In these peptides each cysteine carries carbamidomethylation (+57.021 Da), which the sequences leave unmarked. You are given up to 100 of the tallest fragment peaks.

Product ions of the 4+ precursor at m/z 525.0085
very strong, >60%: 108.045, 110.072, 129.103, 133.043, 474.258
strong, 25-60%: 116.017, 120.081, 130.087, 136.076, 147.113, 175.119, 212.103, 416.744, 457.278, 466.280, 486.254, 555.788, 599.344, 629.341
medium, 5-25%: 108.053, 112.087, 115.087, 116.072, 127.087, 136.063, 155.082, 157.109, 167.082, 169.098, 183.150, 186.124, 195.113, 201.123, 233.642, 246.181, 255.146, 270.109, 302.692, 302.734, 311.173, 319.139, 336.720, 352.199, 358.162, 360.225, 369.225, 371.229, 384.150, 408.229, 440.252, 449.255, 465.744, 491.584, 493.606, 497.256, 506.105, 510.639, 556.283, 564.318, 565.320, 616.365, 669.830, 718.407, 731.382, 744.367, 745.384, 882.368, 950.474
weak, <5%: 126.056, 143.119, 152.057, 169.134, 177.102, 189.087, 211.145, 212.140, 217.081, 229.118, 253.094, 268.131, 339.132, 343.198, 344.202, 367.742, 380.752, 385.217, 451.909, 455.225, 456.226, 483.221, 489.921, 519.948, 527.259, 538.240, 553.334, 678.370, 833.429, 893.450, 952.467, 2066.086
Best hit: KLEDLCPSTHNMDVPNVK (prob. 0.99)
Molecular formula: C88H145N25O30S2 | Error: +0.9 ppm | Bond coverage: 9 of 17 | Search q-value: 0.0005 | Protein: Eukaryotic translation initiation factor 5A (tif-51, P38672) | Taxon: Neurospora crassa | Neutral mass: 2096.005 Da
Assignments: 147.11: y1 +K; 246.18: y2 +V; 360.23: y3 +N; 457.28: y4 +P; 527.26: y9++; 669.83: y12++ +PST; 371.23: b3 +KLE; 486.25: b4 +D; 599.34: b5 +L; 129.10: y1-H2O; 130.09: y1-NH3; 343.20: y3-NH3; 440.25: y4-NH3; 110.07: imm(H); 133.04: imm(C(cam))

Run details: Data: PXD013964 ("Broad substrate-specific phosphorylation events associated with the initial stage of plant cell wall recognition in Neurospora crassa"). Species: Neurospora crassa. Sample details: strain: FGSC 2489; genotype: wild type; medium: Vogel's salts, pre-grown on 2% sucrose; treatment: D-xylose; dose: 2 mM; time: 2 minute; extract: IMAC phosphopeptide enrichment. For digestion, trypsin was used. The instrument in this experiment was Q Exactive.